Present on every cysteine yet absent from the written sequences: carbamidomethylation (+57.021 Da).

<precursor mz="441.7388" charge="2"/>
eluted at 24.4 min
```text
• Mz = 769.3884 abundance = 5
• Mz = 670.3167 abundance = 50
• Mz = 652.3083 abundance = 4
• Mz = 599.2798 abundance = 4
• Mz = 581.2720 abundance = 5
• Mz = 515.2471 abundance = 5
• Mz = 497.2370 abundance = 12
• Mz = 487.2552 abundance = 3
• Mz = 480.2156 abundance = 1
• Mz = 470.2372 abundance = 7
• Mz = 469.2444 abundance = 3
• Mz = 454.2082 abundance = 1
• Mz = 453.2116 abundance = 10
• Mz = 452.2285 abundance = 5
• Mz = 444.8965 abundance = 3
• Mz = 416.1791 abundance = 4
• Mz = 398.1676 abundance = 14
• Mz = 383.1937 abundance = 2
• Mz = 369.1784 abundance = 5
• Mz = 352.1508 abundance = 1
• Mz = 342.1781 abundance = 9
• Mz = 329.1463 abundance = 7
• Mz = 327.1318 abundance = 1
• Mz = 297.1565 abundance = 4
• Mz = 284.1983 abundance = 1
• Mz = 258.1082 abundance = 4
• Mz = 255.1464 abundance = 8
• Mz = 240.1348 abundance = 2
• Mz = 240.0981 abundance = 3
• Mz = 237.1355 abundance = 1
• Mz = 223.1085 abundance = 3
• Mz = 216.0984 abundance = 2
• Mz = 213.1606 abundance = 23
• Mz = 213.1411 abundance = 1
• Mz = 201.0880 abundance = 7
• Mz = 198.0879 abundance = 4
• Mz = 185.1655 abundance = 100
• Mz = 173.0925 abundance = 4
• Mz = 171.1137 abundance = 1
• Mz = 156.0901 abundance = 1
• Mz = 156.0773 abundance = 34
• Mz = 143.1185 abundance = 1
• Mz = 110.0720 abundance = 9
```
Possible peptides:
- LVAEQSVH (confidence 0.99)
Chemical formula: C38H63N11O13 | Calculated monoisotopic mass: 881.4607 Da | Precursor mass error: +2.7 ppm | Explained intensity: 84% | Protein's organism: Homo sapiens
Peak labels:
110.07,Imm-H
143.12,internal VA-28
156.08,y1
171.11,internal VA
173.09,internal AE-28
185.17,a2
198.09,internal QS-18
201.09,internal AE
213.16,b2
216.10,internal QS
237.14,y2-18
240.10,internal EQ-18
255.15,y2
258.11,internal EQ
284.20,b3
329.15,internal AEQ
342.18,y3
416.18,internal AEQS
452.23,y4-18
453.21,y4-17
470.24,y4
581.27,y5-18
599.28,y5
652.31,y6-18
670.32,y6
769.39,y7

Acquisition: Sample species: Homo sapiens. MS/MS fragmentation: HCD.